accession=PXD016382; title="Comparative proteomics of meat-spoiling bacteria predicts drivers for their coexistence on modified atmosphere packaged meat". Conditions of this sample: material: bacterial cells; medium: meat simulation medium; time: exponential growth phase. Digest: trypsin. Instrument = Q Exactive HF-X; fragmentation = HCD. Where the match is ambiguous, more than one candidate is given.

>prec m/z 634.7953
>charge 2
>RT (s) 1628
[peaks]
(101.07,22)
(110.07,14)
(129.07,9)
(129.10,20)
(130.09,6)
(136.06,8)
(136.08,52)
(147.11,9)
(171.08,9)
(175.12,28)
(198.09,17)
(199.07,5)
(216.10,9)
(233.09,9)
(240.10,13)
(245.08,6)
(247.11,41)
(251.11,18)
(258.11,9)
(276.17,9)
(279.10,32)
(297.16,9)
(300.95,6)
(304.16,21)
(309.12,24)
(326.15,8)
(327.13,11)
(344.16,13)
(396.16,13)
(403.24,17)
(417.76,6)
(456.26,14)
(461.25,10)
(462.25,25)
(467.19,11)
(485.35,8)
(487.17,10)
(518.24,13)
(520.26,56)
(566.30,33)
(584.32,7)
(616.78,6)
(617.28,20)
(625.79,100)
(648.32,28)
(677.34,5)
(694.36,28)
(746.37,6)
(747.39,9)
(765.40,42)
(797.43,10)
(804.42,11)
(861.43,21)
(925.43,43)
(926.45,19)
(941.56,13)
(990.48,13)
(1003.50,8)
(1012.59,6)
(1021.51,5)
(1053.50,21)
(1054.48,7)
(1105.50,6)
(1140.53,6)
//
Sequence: YDEGGVQPM(ox)TR
Estimated confidence: weak
Measured neutral mass: 1267.576 Da
Annotation: 101.07 (imm Q), 136.08 (imm Y), 175.12 (y1), 251.11 (a2), 276.17 (y2), 279.10 (b2), 456.26 (y4-64), 520.26 (y4), 584.32 (y5-64), 625.79 (precursor-18^2+), 648.32 (y5), 747.39 (y6), 797.43 (y8-64), 861.43 (y8), 990.48 (y9)